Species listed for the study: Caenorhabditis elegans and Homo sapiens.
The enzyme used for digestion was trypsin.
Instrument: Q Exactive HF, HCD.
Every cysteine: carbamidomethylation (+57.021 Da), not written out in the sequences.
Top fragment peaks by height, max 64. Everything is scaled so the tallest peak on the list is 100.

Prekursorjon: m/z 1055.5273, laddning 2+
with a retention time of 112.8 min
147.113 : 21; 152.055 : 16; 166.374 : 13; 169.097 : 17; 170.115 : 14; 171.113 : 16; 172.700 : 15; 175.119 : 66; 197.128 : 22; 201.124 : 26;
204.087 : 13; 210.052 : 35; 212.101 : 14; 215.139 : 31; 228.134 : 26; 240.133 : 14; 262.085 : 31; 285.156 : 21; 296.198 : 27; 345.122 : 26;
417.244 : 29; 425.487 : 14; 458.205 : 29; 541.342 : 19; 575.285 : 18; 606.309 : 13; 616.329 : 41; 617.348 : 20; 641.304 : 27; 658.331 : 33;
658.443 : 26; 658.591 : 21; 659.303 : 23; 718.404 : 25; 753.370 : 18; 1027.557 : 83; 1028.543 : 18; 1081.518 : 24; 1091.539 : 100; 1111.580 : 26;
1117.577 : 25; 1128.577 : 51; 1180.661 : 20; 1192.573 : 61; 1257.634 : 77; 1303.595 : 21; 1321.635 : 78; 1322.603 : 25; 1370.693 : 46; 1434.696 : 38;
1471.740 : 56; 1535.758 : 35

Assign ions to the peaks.
y1 +R 175.119, y3 +LE 417.244, y6 +TTV 718.404, y9 +PM(ox)E 1091.539, y10 +T 1192.573, y11 +E 1321.635, y12 +I 1434.696, y13 +T 1535.758, b2 +LT 215.139, b5 +VNM(ox) 575.285, y11-CH4SO 1257.634, b2-H2O 197.128, b3-H2O 296.198, b6-H2O 658.331, b6-NH3 659.303

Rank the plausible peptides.
1. LTVNM(ox)TIETPM(ox)ETTVLER [very strong]

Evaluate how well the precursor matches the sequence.
Taking 1055.5240 as the calculated m/z, the error equals +3.2 ppm.